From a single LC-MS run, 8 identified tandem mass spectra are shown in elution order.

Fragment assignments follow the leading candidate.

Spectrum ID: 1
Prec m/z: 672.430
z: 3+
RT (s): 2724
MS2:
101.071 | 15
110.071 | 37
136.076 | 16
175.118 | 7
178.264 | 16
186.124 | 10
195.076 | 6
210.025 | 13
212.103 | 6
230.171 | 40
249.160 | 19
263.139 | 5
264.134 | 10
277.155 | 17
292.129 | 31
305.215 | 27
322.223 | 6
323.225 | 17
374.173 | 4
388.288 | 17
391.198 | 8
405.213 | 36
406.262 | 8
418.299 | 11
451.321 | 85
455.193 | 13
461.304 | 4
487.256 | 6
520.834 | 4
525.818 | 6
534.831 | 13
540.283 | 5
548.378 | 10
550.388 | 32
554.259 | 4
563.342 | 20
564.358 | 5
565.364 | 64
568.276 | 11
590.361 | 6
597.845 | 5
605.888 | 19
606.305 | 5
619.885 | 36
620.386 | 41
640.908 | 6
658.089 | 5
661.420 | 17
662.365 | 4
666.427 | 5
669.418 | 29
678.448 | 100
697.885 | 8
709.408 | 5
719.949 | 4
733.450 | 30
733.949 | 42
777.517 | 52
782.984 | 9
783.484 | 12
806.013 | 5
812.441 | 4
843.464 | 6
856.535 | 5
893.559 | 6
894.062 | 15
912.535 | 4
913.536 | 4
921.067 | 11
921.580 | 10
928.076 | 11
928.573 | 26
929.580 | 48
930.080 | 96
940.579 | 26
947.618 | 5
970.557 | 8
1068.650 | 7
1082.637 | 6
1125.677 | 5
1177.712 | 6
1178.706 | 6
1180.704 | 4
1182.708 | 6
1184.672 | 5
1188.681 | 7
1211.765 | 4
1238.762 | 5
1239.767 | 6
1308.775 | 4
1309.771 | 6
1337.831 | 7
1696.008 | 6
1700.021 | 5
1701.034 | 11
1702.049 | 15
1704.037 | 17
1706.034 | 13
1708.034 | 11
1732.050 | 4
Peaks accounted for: 101.071 is Imm-Q, 305.215 is intact tag, 406.262 is b1, 451.321 is y1, 461.304 is b3-H2O++, 534.831 is b4++, 550.388 is y2, 563.342 is b5++, 619.885 is b6++, 620.386 is b6++ isotope, 661.420 is y3-NH3, 666.427 is p-H2O+++, 669.418 is b7++, 678.448 is y3, 733.450 is b8++, 733.949 is b8++ isotope, 777.517 is y4, 782.984 is b9++, 783.484 is b9++ isotope, 947.618 is y6, 1068.650 is b4, 1125.677 is b5, 1177.712 is y8, 1178.706 is y8 isotope, 1238.762 is b6, 1239.767 is b6 isotope, 1337.831 is b7
Likeliest peptide: [+304.2071]-TK[+304.2071]TEGLVQVK[+304.2071] (99%)
Source protein: Complement factor I (Cfi, Q61129)

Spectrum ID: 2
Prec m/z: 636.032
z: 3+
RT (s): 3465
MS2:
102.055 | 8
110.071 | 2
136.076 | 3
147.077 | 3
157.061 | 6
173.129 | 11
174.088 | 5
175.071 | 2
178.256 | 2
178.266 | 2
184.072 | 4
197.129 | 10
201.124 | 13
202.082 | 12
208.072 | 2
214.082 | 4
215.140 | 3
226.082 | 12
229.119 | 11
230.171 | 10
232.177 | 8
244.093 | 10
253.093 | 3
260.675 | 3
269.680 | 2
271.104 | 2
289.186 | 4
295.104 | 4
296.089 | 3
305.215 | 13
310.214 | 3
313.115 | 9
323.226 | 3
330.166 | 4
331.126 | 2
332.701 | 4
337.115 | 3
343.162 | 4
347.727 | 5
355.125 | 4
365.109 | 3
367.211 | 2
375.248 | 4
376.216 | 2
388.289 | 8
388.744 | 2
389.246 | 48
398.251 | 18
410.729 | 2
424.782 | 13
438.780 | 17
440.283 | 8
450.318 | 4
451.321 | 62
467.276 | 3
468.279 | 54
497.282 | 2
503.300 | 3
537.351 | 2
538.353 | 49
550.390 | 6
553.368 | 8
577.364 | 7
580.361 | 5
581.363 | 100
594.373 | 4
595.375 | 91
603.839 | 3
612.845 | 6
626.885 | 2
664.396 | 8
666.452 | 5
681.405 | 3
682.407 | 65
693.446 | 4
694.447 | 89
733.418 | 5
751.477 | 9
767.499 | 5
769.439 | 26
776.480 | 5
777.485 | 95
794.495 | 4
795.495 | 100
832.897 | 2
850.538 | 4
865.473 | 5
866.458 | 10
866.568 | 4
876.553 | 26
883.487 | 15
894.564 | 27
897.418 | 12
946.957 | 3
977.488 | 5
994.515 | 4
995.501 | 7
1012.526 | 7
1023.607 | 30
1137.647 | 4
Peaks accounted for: 102.055 is Imm-E, 136.076 is Imm-Y, 147.077 is internal SS-CO, 157.061 is internal SS-H2O, 173.129 is internal TV-CO, 174.088 is internal NS-CO, 175.071 is internal SS, 184.072 is internal NS-H2O, 197.129 is internal LT-H2O, 201.124 is internal TV, 202.082 is internal NS, 215.140 is internal LT, 226.082 is internal EN-H2O, 229.119 is internal VE, 244.093 is internal EN, 260.675 is y2-H2O++, 269.680 is y2++, 289.186 is y3-H2O++, 305.215 is intact tag, 313.115 is internal ENS-H2O, 330.166 is internal TVE, 331.126 is internal ENS, 332.701 is y4-H2O++, 343.162 is internal VEN, 376.216 is y5-H2O++, 440.283 is a1, 451.321 is y1, 468.279 is b1, 538.353 is y2, 553.368 is a2, 577.364 is y3-H2O, 581.363 is b2, 595.375 is y3, 664.396 is y4-H2O, 666.452 is a3, 682.407 is y4, 694.447 is b3, 767.499 is a4, 769.439 is y5, 777.485 is b4-H2O, 795.495 is b4, 865.473 is y6-H2O, 866.458 is y6-NH3, 866.568 is a5, 876.553 is b5-H2O, 883.487 is y6, 894.564 is b5, 994.515 is y7-H2O, 995.501 is y7-NH3, 1012.526 is y7, 1023.607 is b6, 1137.647 is b7
Likeliest peptide: [+304.2071]-YILTVENSSGSK[+304.2071] (99%)
Source protein: Titin (Ttn, A2ASS6)

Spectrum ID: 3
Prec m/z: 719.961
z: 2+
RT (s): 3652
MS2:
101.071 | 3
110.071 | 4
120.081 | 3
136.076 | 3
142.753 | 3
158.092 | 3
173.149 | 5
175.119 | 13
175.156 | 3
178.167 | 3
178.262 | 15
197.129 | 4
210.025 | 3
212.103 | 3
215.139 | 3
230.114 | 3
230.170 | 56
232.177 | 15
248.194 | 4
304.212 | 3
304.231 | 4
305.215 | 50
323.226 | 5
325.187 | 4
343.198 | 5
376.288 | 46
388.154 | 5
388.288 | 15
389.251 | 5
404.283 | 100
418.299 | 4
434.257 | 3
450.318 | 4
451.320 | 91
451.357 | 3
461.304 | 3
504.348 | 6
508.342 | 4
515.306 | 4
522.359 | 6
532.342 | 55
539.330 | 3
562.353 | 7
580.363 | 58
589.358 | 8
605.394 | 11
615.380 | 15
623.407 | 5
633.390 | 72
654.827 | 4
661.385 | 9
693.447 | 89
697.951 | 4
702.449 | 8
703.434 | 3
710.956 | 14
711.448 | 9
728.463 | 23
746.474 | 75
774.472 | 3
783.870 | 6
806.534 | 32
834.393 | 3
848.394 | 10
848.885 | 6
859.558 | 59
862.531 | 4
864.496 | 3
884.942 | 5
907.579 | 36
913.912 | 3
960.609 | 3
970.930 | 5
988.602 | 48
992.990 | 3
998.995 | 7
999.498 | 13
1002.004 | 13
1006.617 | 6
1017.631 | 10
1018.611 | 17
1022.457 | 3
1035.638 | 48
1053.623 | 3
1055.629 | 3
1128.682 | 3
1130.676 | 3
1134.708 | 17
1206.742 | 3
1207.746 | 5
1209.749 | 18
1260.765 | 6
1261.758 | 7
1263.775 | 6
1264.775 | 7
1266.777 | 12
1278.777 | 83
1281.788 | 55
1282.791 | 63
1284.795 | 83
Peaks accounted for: 101.071 is Imm-Q, 197.129 is internal TI-H2O, 212.103 is internal QT-H2O, 215.139 is internal TI, 230.114 is internal QT, 305.215 is intact tag, 325.187 is internal QTI-H2O, 343.198 is internal QTI, 376.288 is a1, 404.283 is b1, 451.320 is y1, 504.348 is a2, 532.342 is b2, 562.353 is y2-H2O, 580.363 is y2, 605.394 is a3, 615.380 is b3-H2O, 633.390 is b3, 693.447 is y3, 710.956 is p-H2O++, 711.448 is p-NH3++, 728.463 is b4-H2O, 746.474 is b4, 806.534 is y4, 859.558 is b5, 907.579 is y5, 960.609 is a6, 988.602 is b6, 1017.631 is y6-H2O, 1018.611 is y6-NH3, 1035.638 is y6
Likeliest peptide: [+304.2071]-VQTILEK[+304.2071] (99%)
Source protein: BAG family molecular chaperone regulator 3 (Bag3, Q9JLV1)

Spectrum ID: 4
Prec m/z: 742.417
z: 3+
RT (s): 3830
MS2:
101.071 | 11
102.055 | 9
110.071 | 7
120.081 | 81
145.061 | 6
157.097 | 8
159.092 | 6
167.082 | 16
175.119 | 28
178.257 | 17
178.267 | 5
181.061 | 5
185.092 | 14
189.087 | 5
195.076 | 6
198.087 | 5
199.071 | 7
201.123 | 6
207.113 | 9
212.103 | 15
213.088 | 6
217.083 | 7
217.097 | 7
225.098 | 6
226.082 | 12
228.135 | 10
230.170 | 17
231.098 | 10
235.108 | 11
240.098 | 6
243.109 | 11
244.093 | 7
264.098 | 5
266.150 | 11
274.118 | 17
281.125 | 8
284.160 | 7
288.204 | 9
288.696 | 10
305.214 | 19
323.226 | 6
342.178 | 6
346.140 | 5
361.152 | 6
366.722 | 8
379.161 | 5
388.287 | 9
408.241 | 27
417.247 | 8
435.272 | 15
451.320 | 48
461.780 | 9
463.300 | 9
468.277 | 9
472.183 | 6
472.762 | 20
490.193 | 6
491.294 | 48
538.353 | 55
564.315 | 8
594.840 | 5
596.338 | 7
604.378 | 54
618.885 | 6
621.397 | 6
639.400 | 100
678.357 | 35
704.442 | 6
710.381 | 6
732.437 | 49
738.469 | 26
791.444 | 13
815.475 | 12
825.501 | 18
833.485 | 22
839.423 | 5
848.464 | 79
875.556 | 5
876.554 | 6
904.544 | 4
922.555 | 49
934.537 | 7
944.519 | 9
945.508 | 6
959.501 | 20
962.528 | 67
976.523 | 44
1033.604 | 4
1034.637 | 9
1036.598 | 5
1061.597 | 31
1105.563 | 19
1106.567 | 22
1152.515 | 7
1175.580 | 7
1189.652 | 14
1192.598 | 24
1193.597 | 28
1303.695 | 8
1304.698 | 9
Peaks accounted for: 101.071 is Imm-Q, 102.055 is Imm-E, 157.097 is internal PS-CO, 159.092 is Imm-W, 167.082 is internal PS-H2O, 185.092 is internal PS, 189.087 is internal TS, 201.123 is internal VT, 212.103 is internal NP, 213.088 is internal TE-H2O, 228.135 is internal VQ, 231.098 is internal TE, 243.109 is internal QN, 266.150 is internal PSV-H2O, 284.160 is internal PSV, 305.214 is intact tag, 342.178 is internal VQN, 451.320 is y1, 461.780 is y6++, 463.300 is a1, 491.294 is b1, 538.353 is y2, 604.378 is b2, 639.400 is y3, 704.442 is a3, 732.437 is b3, 738.469 is y4, 815.475 is b4-H2O, 825.501 is y5, 833.485 is b4, 904.544 is y6-H2O, 922.555 is y6, 934.537 is a5, 944.519 is b5-H2O, 945.508 is b5-NH3, 962.528 is b5, 1033.604 is a6, 1036.598 is y7, 1061.597 is b6, 1189.652 is b7, 1303.695 is b8, 1304.698 is b8 isotope
Likeliest peptide: [+304.2071]-WLQTEVQNPSVTSK[+304.2071] (99%)
Source protein: Bifunctional epoxide hydrolase 2 (Ephx2, P34914)

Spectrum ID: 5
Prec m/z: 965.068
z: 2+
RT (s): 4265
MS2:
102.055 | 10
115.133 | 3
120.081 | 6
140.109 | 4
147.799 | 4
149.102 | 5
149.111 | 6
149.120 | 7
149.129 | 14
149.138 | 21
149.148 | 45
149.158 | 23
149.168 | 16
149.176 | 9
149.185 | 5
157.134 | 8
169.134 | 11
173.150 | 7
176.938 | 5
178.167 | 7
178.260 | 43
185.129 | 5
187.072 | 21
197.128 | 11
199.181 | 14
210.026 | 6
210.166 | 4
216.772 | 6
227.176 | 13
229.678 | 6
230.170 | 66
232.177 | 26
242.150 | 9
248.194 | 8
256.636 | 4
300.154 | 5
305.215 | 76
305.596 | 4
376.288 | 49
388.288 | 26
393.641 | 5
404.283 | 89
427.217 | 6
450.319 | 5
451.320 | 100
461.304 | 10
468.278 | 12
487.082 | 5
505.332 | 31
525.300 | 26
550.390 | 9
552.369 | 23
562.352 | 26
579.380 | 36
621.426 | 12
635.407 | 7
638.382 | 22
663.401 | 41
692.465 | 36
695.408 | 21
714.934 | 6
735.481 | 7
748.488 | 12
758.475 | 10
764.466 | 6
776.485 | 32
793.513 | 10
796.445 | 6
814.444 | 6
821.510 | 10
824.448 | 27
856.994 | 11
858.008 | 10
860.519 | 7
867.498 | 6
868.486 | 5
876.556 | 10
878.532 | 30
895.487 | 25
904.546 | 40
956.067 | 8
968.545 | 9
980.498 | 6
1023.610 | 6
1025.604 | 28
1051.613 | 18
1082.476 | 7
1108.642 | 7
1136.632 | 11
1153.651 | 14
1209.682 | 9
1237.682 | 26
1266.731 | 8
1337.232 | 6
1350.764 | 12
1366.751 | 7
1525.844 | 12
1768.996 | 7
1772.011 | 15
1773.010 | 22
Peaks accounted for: 102.055 is Imm-E, 120.081 is Imm-F, 187.072 is internal GE, 242.150 is internal LQ, 300.154 is internal GEL, 305.215 is intact tag, 376.288 is a1, 404.283 is b1, 451.320 is y1, 505.332 is b2, 562.352 is b3, 579.380 is y2, 635.407 is a4, 663.401 is b4, 692.465 is y3, 748.488 is a5, 758.475 is b5-H2O, 776.485 is b5, 821.510 is y4, 860.519 is y5-H2O, 878.532 is y5, 904.546 is b6, 956.067 is p-H2O++, 1025.604 is y6, 1051.613 is b7, 1108.642 is b8, 1136.632 is y7-NH3, 1153.651 is y7, 1209.682 is a9, 1237.682 is b9, 1266.731 is y8, 1350.764 is b10, 1525.844 is y11
Likeliest peptide: [+304.2071]-VTGTLQFGELQK[+304.2071] (99%)
Source protein: Chondroitin sulfate proteoglycan 4 (Cspg4, Q8VHY0)

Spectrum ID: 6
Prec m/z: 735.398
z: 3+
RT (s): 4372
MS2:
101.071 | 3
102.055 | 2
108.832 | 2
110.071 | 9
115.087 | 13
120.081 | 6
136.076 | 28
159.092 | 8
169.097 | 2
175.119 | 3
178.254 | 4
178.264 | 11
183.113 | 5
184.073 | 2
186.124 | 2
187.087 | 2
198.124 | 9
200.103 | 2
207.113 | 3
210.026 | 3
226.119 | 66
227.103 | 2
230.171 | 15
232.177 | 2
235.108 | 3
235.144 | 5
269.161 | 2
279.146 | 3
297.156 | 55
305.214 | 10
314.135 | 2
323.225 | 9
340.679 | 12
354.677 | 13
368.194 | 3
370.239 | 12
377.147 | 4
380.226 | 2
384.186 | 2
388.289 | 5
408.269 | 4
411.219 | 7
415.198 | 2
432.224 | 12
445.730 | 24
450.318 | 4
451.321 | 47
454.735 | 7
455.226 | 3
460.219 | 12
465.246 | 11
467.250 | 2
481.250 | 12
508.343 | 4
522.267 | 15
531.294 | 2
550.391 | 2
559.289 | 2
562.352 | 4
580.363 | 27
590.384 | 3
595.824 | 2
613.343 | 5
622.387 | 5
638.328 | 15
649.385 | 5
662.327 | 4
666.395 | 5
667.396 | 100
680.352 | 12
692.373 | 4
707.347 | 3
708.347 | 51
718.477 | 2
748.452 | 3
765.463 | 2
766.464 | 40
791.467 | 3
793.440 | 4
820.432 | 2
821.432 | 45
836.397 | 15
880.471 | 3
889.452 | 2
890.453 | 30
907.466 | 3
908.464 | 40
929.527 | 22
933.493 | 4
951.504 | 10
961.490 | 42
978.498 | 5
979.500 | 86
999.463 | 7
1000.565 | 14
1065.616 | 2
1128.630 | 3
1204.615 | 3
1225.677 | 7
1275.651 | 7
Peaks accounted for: 101.071 is Imm-Q, 102.055 is Imm-E, 136.076 is Imm-Y, 159.092 is Imm-W, 169.097 is internal AP, 198.124 is internal PQ-CO, 200.103 is internal QA, 207.113 is internal AY-CO, 226.119 is internal PQ, 235.108 is internal AY, 297.156 is internal APQ, 305.214 is intact tag, 368.194 is internal APQA, 384.186 is internal SAPQ, 451.321 is y1, 460.219 is internal PQAY, 465.246 is b1, 522.267 is b2, 559.289 is internal PQAYV, 562.352 is y2-H2O, 580.363 is y2, 613.343 is y8++, 649.385 is y3-H2O, 667.396 is y3, 680.352 is a3, 692.373 is y10++, 708.347 is b3, 748.452 is y4-H2O, 766.464 is y4, 793.440 is a4, 821.432 is b4, 880.471 is a5, 890.453 is b5-H2O, 908.464 is b5, 929.527 is y5, 951.504 is a6, 961.490 is b6-H2O, 979.500 is b6, 1000.565 is y6, 1128.630 is y7, 1204.615 is b8, 1225.677 is y8, 1275.651 is b9
Likeliest peptide: [+304.2071]-C[+57.0215]GWLSAPQAYVSEK[+304.2071] (99%)

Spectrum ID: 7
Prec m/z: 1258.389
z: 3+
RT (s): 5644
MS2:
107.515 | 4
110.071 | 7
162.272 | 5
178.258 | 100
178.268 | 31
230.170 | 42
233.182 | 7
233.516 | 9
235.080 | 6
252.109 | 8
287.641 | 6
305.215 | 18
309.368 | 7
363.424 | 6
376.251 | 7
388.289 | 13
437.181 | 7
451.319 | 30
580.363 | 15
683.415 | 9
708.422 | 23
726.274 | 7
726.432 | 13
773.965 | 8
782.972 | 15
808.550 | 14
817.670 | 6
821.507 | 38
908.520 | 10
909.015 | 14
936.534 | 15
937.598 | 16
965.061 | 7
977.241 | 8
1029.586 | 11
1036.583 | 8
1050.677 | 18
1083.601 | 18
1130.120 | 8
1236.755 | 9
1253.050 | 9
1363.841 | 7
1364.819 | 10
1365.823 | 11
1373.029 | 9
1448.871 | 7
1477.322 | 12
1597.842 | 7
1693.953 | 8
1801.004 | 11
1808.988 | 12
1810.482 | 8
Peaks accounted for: 110.071 is Imm-H, 252.109 is internal HN, 305.215 is intact tag, 376.251 is b1, 451.319 is y1, 580.363 is y2, 708.422 is y3, 726.432 is b7++, 773.965 is b8-H2O++, 782.972 is b8++, 808.550 is b2, 821.507 is y4, 908.520 is b10++, 909.015 is b10++ isotope, 936.534 is y5, 937.598 is b3, 965.061 is b11++, 1029.586 is b12++, 1036.583 is y12++, 1050.677 is b4, 1083.601 is y6, 1236.755 is b5, 1364.819 is b6, 1365.823 is b6 isotope
Likeliest peptide: [+304.2071]-AK[+304.2071]ELWQSIHNLEAEK[+304.2071]FDLQEK[+304.2071] (99%)
Source protein: Troponin T, cardiac muscle (Tnnt2, P50752)

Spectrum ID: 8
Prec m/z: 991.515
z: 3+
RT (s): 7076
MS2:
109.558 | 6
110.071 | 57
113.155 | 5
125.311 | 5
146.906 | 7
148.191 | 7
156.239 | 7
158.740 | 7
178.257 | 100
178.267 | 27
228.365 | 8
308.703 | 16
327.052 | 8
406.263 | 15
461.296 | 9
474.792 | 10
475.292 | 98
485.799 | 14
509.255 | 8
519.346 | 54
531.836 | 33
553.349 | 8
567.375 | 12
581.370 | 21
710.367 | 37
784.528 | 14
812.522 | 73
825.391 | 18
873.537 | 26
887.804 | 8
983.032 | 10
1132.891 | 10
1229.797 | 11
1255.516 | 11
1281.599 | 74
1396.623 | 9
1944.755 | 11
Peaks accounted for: 110.071 is Imm-H, 406.263 is b1, 475.292 is b6++, 519.346 is b2, 531.836 is b7++, 581.370 is b8++, 710.367 is y6, 784.528 is a5, 812.522 is b5, 825.391 is y7, 1281.599 is y11, 1396.623 is y12
Likeliest peptide: [+304.2071]-TLPPVHLVAC[+57.0215]ALDPMLDDSVMFAR (90%)
Source protein: Hormone-sensitive lipase (Lipe, P54310)

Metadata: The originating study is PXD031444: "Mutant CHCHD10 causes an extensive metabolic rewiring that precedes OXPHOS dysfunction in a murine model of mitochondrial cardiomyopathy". The sample was obtained from Mus musculus. Recorded for this sample: material: heart. Protein cleavage by trypsin. The measurements used Orbitrap Fusion Lumos as the mass spectrometer and HCD for fragmentation.